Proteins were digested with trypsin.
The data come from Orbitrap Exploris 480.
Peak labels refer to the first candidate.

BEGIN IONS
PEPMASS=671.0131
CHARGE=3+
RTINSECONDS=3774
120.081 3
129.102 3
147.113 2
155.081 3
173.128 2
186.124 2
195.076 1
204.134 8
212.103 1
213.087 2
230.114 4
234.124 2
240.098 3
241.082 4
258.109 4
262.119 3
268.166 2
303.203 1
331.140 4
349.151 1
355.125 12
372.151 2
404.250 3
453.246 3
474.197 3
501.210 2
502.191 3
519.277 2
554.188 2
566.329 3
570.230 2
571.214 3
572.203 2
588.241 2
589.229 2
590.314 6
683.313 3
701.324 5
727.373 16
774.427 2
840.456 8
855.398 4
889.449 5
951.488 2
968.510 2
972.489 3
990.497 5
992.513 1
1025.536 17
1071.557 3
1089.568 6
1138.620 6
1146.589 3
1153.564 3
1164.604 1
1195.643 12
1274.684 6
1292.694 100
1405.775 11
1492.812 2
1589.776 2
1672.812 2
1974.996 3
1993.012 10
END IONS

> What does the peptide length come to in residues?
It has 19 residues.

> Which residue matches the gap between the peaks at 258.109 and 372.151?
The step is 114.042; asparagine (N) has residue mass 114.043 and matches it.

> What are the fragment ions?
y1+ +K 147.11, y2+ +G 204.13, y3+ +V 303.20, y4+ +T 404.25, y5+ +D 519.28, y6+ +A 590.31, y7+ +H 727.37, y8+ +I 840.46, y9+ +Q 968.51, y10+ +G 1025.54, y11+ +L 1138.62, y12+ +G 1195.64, y13+ +P 1292.69, y14+ +L 1405.78, y15+ +S 1492.81, b2+ +QE 258.11, b3+ +N 372.15, y1-H2O+ 129.10, y2-H2O+ 186.12, y9-NH3+ 951.49, y13-H2O+ 1274.68, b2-H2O+ 240.10, b2-NH3+ 241.08, b3-NH3+ 355.13, b4-H2O+ 501.21, b4-NH3+ 502.19, b5-H2O+ 588.24, b5-NH3+ 589.23, b6-H2O+ 701.32, b8-H2O+ 855.40, b11-H2O+ 1153.56, b15-H2O+ 1589.78, a2+ 230.11, int(PG) 155.08, int(NF-CO) 234.12, int(NF) 262.12, int(LPG) 268.17, int(NFS-H2O) 331.14, int(NFS) 349.15, int(PGLGQ) 453.25, int(PGLGQI) 566.33, imm. F 120.08

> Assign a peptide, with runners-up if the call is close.
1. QENFSLPGLGQIHADTVGK, 0.99

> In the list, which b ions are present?
b2 and b3.

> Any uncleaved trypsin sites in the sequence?
Missed cleavages: none.

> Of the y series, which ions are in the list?
y1, y2, y3, y4, y5, y6, y7, y8, y9, y10, y11, y12, y13, y14 and y15.

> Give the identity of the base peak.
Identity of m/z 1292.694: y13+ - the last 13 residues (PGLGQIHADTVGK), charge 1+.